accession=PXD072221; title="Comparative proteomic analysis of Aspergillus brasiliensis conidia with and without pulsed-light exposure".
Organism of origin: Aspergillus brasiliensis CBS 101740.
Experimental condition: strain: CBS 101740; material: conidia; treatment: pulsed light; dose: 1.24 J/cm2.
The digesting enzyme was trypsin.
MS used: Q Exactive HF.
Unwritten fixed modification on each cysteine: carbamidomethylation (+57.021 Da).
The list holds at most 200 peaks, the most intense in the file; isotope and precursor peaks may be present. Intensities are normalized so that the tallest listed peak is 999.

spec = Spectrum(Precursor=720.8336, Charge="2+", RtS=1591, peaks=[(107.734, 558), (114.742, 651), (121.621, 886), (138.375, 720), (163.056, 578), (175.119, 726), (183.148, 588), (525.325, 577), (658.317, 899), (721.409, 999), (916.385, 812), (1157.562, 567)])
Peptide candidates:
1. DAPLQEEPEAGER (probable)
Molecular formula: C59H93N17O25
Theoretical neutral mass: 1439.6529 Da
Precursor error: -0.1 ppm
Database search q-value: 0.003
Organism: Aspergillus brasiliensis
Observed mass: 1439.653 Da
Marked peaks: 658.317 y6; 916.385 y8; 175.119 y1; 1157.562 y10